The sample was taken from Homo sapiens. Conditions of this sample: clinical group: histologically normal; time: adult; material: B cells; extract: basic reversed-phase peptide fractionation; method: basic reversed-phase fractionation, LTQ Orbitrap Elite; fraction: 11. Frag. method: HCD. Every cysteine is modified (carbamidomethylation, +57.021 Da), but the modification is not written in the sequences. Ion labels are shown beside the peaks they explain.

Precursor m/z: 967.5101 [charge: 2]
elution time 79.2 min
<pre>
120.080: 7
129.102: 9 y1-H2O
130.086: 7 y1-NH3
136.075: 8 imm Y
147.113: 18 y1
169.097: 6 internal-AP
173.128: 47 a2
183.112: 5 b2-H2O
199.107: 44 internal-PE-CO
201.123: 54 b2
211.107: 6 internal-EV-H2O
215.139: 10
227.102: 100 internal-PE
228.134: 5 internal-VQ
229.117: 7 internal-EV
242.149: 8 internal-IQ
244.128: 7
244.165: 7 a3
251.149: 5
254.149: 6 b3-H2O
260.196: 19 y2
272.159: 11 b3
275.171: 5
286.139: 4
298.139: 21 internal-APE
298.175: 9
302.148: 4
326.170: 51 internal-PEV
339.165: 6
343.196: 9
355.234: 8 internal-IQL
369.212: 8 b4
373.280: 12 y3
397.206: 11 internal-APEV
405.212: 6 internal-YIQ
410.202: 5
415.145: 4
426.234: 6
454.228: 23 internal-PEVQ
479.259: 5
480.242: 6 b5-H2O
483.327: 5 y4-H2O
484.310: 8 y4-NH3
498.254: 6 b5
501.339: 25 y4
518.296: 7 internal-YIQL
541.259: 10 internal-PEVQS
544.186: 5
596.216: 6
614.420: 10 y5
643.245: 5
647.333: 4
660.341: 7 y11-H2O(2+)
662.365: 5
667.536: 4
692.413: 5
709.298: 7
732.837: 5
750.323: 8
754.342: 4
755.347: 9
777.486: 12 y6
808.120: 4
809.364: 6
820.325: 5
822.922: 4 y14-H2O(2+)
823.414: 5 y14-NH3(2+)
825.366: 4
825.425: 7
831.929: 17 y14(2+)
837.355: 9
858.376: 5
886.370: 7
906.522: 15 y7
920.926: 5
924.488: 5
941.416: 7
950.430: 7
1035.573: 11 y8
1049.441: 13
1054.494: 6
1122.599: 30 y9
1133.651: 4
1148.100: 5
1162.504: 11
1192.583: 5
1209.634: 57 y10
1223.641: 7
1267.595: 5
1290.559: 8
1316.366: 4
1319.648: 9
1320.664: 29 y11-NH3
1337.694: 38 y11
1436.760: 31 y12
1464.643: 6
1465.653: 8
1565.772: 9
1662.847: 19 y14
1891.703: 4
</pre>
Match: SLAPEVQSSEEYIQLLK
Confidence in the match: 99%
Mods: none | Calculated monoisotopic mass: 1933.0044 Da | Precursor error: +0.6 ppm | Cleavages seen: 15 of 16 | Protein match: Phosphatidylinositol 3-kinase regulatory subunit alpha (PIK3R1, P27986) | Protein positions: 208-224 | Taxon: Homo sapiens